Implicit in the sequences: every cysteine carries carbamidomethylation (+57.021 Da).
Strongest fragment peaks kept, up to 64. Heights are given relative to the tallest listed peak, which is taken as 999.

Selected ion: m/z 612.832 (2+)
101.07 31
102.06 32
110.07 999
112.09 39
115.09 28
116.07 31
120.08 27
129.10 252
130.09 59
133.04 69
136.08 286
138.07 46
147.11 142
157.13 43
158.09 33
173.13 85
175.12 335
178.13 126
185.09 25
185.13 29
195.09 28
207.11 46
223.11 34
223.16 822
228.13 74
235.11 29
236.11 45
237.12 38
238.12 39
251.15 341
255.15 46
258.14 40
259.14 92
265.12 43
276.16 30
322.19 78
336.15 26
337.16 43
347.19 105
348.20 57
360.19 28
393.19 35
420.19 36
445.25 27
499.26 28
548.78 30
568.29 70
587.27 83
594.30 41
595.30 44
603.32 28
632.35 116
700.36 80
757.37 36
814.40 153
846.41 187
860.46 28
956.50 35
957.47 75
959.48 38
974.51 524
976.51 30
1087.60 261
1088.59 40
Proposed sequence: HINIDRPTMK
Confidence in the match: firm
Modifications: none
Formula: C52H89N17O15S
Share of listed intensity explained: 57%
Source protein: Matrix AAA protease MAP-1 (map-1, Q7RVQ0)
Residues: 596-605
Residues whose order the peaks leave open: I4-D5, R6-M9
Explained peaks:
immonium H 110.07
a2 223.16
y8 974.51
b2 251.15
y9 1087.60
y1-H2O 129.10
y1 147.11
y5 632.35
b3-H2O 347.19
y8-NH3 957.47
internal IN 228.13
y1-NH3 130.09
immonium R-NH3 112.09
y8-H2O 956.50
y7 860.46
internal NIDR 499.26

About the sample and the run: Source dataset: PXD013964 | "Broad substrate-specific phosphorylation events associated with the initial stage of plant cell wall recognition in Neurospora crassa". The analysed material came from Neurospora crassa. Sample details: strain: FGSC 2489; genotype: wild type; medium: Vogel's salts, pre-grown on 2% sucrose; treatment: cellobiose; dose: 0.5%; time: 2 minute. Enzyme: trypsin. Tandem mass spectra were obtained on Q Exactive.